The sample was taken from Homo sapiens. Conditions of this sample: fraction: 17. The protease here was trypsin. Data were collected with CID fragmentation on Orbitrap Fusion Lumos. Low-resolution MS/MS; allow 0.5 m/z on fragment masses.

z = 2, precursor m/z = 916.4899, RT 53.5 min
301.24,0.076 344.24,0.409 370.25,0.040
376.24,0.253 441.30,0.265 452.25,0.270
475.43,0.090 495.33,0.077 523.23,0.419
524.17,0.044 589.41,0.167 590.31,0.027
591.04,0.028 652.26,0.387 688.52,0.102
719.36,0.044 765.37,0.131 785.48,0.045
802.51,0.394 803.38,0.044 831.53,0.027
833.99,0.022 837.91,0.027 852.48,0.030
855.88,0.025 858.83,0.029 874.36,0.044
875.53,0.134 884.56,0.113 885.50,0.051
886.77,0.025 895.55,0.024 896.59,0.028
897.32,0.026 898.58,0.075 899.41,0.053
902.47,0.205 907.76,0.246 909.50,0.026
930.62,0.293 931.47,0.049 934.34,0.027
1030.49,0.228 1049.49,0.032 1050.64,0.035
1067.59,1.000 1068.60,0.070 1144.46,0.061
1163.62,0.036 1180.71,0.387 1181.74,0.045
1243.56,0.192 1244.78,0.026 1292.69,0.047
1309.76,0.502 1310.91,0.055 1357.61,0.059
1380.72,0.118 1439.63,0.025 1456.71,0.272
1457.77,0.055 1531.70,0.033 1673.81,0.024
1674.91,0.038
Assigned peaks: 376.24 y1; 475.43 y2; 589.41 y3; 688.52 y4; 802.51 y5; 930.62 y6; 1067.59 y7; 1180.71 y8; 591.04 y8++; 1309.76 y9; 1380.72 y10; 1531.70 y11; 301.24 b1; 452.25 b2; 523.23 b3; 652.26 b4; 765.37 b5; 902.47 b6; 1030.49 b7; 1144.46 b8; 1243.56 b9; 1357.61 b10; 1456.71 b11; 785.48 y5-NH3; 1050.64 y7-NH3; 1163.62 y8-NH3; 1292.69 y9-NH3; 884.56 b6-H2O; 1439.63 b11-NH3; 495.33 a3; 874.36 a6; 907.76 parent-H2O++; 524.17 b3 isotope; 590.31 y3 isotope; 803.38 y5 isotope; 885.50 b6-H2O isotope; 931.47 y6 isotope; 1068.60 y7 isotope; 1181.74 y8 isotope; 1310.91 y9 isotope; 1457.77 b11 isotope
Shortlist: {"(tmt)-AC(triox)AELHQNVNVK(tmt)": "strong, 90%"}
Modified residues: a TMT 6/10/11-plex tag on the N-terminus, trioxidation on C2 and a TMT 6/10/11-plex tag on K12; Explained intensity: 82%; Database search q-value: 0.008; Precursor neutral mass: 1830.965 Da; Order not fixed by the main ion series: none